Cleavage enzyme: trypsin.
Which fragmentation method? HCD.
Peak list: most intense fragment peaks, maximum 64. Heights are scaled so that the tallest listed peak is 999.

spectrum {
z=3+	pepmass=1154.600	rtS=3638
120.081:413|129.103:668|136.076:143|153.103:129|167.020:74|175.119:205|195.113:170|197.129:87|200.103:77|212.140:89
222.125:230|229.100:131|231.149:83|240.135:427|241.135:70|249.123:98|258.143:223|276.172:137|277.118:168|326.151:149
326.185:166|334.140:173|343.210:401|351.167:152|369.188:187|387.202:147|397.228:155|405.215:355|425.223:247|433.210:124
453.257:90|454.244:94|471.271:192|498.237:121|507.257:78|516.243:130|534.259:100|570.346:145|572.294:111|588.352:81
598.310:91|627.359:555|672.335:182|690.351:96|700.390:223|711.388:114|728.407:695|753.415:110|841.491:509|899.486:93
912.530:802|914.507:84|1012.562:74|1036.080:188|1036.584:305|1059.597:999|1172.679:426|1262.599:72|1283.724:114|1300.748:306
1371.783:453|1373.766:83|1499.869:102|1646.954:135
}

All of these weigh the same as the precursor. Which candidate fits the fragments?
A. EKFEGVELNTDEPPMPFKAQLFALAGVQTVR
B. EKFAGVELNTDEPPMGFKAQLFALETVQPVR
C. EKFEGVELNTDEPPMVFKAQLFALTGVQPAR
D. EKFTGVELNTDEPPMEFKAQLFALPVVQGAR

Best fit: C
Matched b and y ions stand at 8 for A, 5 for B, 20 for C and 3 for D.

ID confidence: confident
Explained peaks: 175.12 [y1] | 343.21 [y3] | 471.27 [y4] | 570.35 [y5] | 627.36 [y6] | 728.41 [y7] | 841.49 [y8] | 912.53 [y9] | 1059.60 [y10] | 1172.68 [y11] | 1300.75 [y12] | 1371.78 [y13] | 1499.87 [y14] | 1646.95 [y15] | 1036.08 [y19++] | 258.14 [b2] | 405.22 [b3] | 534.26 [b4] | 690.35 [b6] | 1262.60 [b11] | 326.19 [y3-NH3] | 453.26 [y4-H2O] | 454.24 [y4-NH3] | 711.39 [y7-NH3] | 1283.72 [y12-NH3] | 240.14 [b2-H2O] | 387.20 [b3-H2O] | 516.24 [b4-H2O] | 672.34 [b6-H2O] | 195.11 [internal-PP] | 200.10 [internal-AQ] | 229.10 [internal-PM] | 249.12 [internal-FE-CO] | 276.17 [internal-KF] | 277.12 [internal-FE] | 334.14 [internal-FEG] | 425.22 [internal-PPMV] | 433.21 [internal-FEGV] | 572.29 [internal-PPMVF] | 700.39 [internal-PPMVFK] | 120.08 [immonium F] | 1036.58 [y19++ isotope]